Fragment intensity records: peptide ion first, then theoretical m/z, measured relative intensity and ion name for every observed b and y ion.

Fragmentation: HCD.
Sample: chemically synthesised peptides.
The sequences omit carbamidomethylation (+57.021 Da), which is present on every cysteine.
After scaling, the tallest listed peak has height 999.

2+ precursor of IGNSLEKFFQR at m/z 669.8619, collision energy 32
[1225.632, 140] "y10+"; [1168.611, 80] "y9+";
[1164.605, 20] "b10+"; [1054.568, 250] "y8+";
[1036.546, 50] "b9+"; [967.536, 350] "y7+";
[889.478, 50] "b8+"; [854.452, 819] "y6+";
[742.409, 20] "b7+"; [725.409, 639] "y5+";
[614.314, 40] "b6+"; [613.320, 999] "y10++";
[597.314, 629] "y4+"; [584.809, 370] "y9++";
[527.788, 280] "y8++"; [518.777, 50] "b9++";
[485.272, 50] "b5+"; [484.272, 90] "y7++";
[450.246, 320] "y3+"; [427.730, 30] "y6++";
[372.188, 180] "b4+"; [363.208, 20] "y5++";
[303.178, 100] "y2+"; [285.156, 130] "b3+";
[175.119, 230] "y1+"; [171.113, 140] "b2+"

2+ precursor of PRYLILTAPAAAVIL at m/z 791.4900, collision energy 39
[1337.794, 130] "b13+"; [1238.726, 539] "b12+";
[1167.688, 200] "b11+"; [1096.651, 170] "b10+";
[1025.614, 20] "b9+"; [928.561, 999] "b8+";
[857.524, 250] "b7+"; [756.477, 210] "b6+";
[643.393, 210] "b5+"; [619.866, 20] "b12++";
[584.348, 80] "b11++"; [548.829, 220] "b10++";
[530.309, 100] "b4+"; [513.311, 270] "b9++";
[464.784, 200] "b8++"; [429.266, 120] "b7++";
[417.224, 30] "b3+"; [254.161, 50] "b2+";
[245.186, 260] "y2+"; [132.102, 20] "y1+"

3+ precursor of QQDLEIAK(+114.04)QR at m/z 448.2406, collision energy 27
[858.479, 50] "y6+"; [798.399, 20] "b7+";
[729.437, 220] "y5+"; [727.362, 60] "b6+";
[616.353, 999] "y4+"; [614.278, 320] "b5+";
[545.315, 679] "y3+"; [543.799, 20] "y8++";
[486.285, 20] "y7++"; [485.235, 120] "b4+";
[429.743, 30] "y6++"; [372.151, 50] "b3+";
[365.222, 160] "y5++"; [308.680, 260] "y4++";
[303.178, 380] "y2+"; [273.161, 90] "y3++";
[257.124, 40] "b2+"; [175.119, 90] "y1+"

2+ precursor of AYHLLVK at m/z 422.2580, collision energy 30
[772.472, 120] "y6+"; [697.403, 90] "b6+";
[609.408, 859] "y5+"; [598.335, 420] "b5+";
[485.251, 490] "b4+"; [472.349, 430] "y4+";
[386.739, 430] "y6++"; [372.167, 609] "b3+";
[359.265, 280] "y3+"; [305.208, 999] "y5++";
[246.181, 280] "y2+"; [235.108, 90] "b2+";
[147.113, 819] "y1+"

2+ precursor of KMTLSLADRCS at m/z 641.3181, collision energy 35
[1153.534, 591] "y10+"; [1022.494, 999] "y9+";
[921.446, 408] "y8+"; [808.362, 917] "y7+";
[721.330, 367] "y6+"; [608.246, 408] "y5+";
[561.307, 41] "b5+"; [537.209, 122] "y4+";
[508.781, 20] "b9++"; [474.274, 82] "b4+";
[422.182, 448] "y3+"; [361.190, 102] "b3+";
[266.081, 82] "y2+"; [260.143, 285] "b2+";
[106.050, 122] "y1+"

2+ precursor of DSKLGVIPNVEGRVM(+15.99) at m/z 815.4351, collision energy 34
[1299.709, 70] "y12+"; [1186.625, 240] "y11+";
[1129.603, 60] "y10+"; [1030.535, 270] "y9+";
[917.451, 999] "y8+"; [820.398, 40] "y7+";
[757.922, 20] "y14++"; [714.406, 60] "y13++";
[713.419, 130] "b7+"; [706.355, 20] "y6+";
[607.287, 60] "y5+"; [600.335, 210] "b6+";
[501.267, 130] "b5+"; [478.244, 100] "y4+";
[459.229, 30] "y8++"; [444.245, 300] "b4+";
[357.213, 10] "b7++"; [331.161, 120] "b3+";
[265.122, 20] "y2+"; [203.066, 30] "b2+";
[166.053, 40] "y1+"

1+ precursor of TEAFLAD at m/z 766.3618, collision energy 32
[562.287, 60] "b5+"; [449.203, 240] "b4+";
[318.166, 50] "y3+"; [302.135, 999] "b3+";
[231.098, 450] "b2+"; [205.082, 60] "y2+"

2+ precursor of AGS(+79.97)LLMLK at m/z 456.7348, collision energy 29
[841.425, 110] "y7+"; [784.404, 130] "y6+";
[617.405, 340] "y5+"; [504.321, 999] "y4+";
[391.237, 789] "y3+"; [296.064, 120] "b3+";
[260.197, 559] "y2+"; [147.113, 959] "y1+";
[129.066, 240] "b2+"

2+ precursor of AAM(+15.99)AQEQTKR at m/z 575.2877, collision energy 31
[860.458, 899] "y7+"; [789.421, 589] "y6+";
[661.363, 440] "y5+"; [539.769, 330] "y9++";
[532.320, 310] "y4+"; [504.251, 999] "y8++";
[430.733, 100] "y7++"; [404.262, 180] "y3+";
[361.154, 160] "b4+"; [290.117, 400] "b3+";
[175.119, 200] "y1+"; [143.081, 150] "b2+"